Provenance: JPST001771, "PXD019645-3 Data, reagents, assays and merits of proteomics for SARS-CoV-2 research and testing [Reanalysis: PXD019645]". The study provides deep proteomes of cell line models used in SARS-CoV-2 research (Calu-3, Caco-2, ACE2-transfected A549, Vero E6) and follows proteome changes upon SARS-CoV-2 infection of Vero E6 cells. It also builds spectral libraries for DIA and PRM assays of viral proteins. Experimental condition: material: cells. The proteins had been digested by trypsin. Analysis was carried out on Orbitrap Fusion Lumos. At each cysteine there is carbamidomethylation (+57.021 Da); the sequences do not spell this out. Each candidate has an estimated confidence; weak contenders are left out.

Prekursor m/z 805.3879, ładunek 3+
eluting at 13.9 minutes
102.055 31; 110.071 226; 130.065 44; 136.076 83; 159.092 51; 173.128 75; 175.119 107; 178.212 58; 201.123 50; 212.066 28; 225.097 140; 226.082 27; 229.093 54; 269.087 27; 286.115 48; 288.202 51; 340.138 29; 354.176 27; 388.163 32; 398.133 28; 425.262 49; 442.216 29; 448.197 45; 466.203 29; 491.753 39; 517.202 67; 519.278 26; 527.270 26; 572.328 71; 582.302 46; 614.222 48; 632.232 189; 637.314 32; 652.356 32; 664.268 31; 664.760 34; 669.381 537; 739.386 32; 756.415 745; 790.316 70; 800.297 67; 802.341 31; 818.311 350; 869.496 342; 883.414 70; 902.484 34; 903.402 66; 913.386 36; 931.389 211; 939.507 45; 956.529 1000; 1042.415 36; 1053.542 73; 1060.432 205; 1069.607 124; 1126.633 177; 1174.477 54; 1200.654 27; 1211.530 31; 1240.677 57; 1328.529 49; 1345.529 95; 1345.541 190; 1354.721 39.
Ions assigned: 102.06 [immonium E], 110.07 [immonium H], 136.08 [immonium Y], 159.09 [immonium W], 173.13 [internal-LS-CO], 175.12 [y1+], 201.12 [internal-LS], 225.10 [b2+], 229.09 [internal-NN], 286.12 [internal-NNG], 288.20 [y2+], 388.16 [b3+], 425.26 [y3+], 466.20 [b7++], 517.20 [b4+], 572.33 [y4+], 614.22 [b5-H2O+], 632.23 [b5+], 652.36 [y5-NH3+], 664.27 [b11-H2O++], 664.76 [b11-NH3++], 669.38 [y5+], 739.39 [y6-NH3+], 756.42 [y6+], 790.32 [a6+], 800.30 [b6-H2O+], 818.31 [b6+], 869.50 [y7+], 903.40 [a7+], 913.39 [b7-H2O+], 931.39 [b7+], 939.51 [y8-NH3+], 956.53 [y8+], 1042.42 [b8-H2O+], 1060.43 [b8+], 1069.61 [y9+], 1126.63 [y10+], 1174.48 [b9+], 1240.68 [y11+], 1345.54 [b11+], 1354.72 [y12+]
Peptide candidates:
1) HSYEDWLENNGLSISPFHIR (prob. 99%)
Formula: C109H156N30O33
Theoretical neutral mass: 2413.1451 Da
Share of listed intensity explained: 86%
Bonds covered: 18 of 19
Precursor neutral mass: 2413.142 Da
Order not fixed by the main ion series: H1-S2